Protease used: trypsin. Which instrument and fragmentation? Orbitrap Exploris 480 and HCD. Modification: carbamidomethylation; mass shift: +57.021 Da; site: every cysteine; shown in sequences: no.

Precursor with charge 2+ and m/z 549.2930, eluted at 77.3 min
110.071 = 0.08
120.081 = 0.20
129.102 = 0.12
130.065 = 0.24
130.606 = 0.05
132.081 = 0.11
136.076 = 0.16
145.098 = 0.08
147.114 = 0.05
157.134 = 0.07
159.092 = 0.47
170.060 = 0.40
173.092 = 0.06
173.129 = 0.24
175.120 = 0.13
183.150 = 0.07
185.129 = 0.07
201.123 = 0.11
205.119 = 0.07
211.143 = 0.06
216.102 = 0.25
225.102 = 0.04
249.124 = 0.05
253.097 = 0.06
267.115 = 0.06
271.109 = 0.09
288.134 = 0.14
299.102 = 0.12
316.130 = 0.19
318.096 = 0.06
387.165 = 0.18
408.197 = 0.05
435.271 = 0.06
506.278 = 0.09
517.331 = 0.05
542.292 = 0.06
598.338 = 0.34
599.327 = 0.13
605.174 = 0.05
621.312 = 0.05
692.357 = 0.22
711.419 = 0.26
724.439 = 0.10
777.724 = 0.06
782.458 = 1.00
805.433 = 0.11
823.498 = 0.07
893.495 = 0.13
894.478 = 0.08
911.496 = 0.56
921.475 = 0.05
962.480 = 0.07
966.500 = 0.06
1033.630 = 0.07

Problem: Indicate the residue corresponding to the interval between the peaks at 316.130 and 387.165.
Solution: Here the gap is 71.035, a match for alanine (A) with its residue mass of 71.037.

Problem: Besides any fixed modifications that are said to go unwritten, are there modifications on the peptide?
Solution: None.

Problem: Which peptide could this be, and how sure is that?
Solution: WEAIYIFR [very high, 99%]

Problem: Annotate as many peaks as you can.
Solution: y6+ (782.458) | y7+ (911.496) | imm. W (159.092) | y4+ (598.338) | y5+ (711.419) | imm. F (120.081) | b2+ (316.130) | b3+ (387.165) | imm. Y (136.076) | a2+ (288.134) | y1+ (175.120) | y7-H2O+ (893.495) | y7-NH3+ (894.478) | internal-AI-CO (157.134) | internal-AI (185.129) | y3+ (435.271)

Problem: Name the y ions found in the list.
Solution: y1, y3, y4, y5, y6 and y7.